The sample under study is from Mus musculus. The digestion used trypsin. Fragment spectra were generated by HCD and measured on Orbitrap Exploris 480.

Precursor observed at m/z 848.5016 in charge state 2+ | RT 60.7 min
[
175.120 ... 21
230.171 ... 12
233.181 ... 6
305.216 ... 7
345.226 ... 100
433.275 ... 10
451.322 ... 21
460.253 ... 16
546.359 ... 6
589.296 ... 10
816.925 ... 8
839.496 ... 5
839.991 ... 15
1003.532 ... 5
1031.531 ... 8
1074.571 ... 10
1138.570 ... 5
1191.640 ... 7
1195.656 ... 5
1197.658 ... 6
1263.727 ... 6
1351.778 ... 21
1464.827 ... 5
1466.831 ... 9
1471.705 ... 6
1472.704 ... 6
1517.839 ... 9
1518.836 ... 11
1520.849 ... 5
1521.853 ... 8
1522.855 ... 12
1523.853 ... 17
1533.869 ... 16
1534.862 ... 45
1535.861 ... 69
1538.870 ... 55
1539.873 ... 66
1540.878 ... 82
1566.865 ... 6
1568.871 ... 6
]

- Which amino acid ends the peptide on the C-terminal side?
  Arginine (R).

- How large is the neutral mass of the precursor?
  Using (m/z − 1.00728) × 2, the mass is 1694.989 Da.

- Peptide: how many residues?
  Residue count: 9.

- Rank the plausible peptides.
  [TMTpro]-QLK[TMTpro]EEDGLR
How sure: 99%

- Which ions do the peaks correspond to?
  175.120 = y1; 345.226 = y3; 460.253 = y4; 589.296 = y5; 1263.727 = y8; 433.275 = b1; 546.359 = b2; 1351.778 = b6; 839.496 = parent-18(2+); 839.991 = parent-17(2+); 305.216 = whole tag

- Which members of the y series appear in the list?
  y1, y3, y4, y5 and y8.

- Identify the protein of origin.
  Vesicle-associated membrane protein-associated protein B (Vapb, Q9QY76), residues 189 to 197.

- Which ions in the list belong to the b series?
  b1, b2 and b6.